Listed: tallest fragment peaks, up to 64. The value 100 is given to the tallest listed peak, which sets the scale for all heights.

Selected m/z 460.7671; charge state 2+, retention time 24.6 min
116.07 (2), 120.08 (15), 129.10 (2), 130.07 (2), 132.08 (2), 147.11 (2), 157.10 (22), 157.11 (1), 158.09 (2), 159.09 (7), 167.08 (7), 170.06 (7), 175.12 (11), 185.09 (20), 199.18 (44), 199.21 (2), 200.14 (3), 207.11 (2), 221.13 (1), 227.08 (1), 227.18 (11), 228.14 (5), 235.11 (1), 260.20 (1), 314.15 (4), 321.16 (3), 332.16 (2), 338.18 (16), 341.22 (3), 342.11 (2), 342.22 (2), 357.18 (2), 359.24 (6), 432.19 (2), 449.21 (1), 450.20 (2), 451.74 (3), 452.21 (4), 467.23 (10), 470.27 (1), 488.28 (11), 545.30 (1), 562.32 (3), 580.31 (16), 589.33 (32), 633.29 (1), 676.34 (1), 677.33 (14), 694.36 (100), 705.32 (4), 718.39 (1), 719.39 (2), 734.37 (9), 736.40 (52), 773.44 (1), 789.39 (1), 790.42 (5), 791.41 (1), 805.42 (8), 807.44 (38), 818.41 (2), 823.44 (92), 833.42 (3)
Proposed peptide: ILNLEYR 99%
PTMs: none
Mass error: +7.5 ppm
Precursor neutral mass: 919.520 Da
Fragment annotation: 175.12 = y1, 338.18 = y2, 467.23 = y3, 580.31 = y4, 694.36 = y5, 807.44 = y6, 227.18 = b2, 341.22 = b3, 158.09 = y1-NH3, 321.16 = y2-NH3, 450.20 = y3-NH3, 676.34 = y5-H2O, 677.33 = y5-NH3, 790.42 = y6-NH3, 199.18 = a2, 200.14 = internal LN-CO, 228.14 = internal LN, 357.18 = internal NLE

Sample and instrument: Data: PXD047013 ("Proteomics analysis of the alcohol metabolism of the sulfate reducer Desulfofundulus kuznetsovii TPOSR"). Organism of origin: Desulfofundulus sp. TPOSR. Conditions of this sample: strain: TPOSR (DSM 110707); genome: GCF_011393055.1; material: cells; treatment: methanol (20 mM) as electron donor; time: mid-exponential phase. Proteins were digested with trypsin. The fragmentation method was HCD, and the measurements were made on Orbitrap Exploris 480.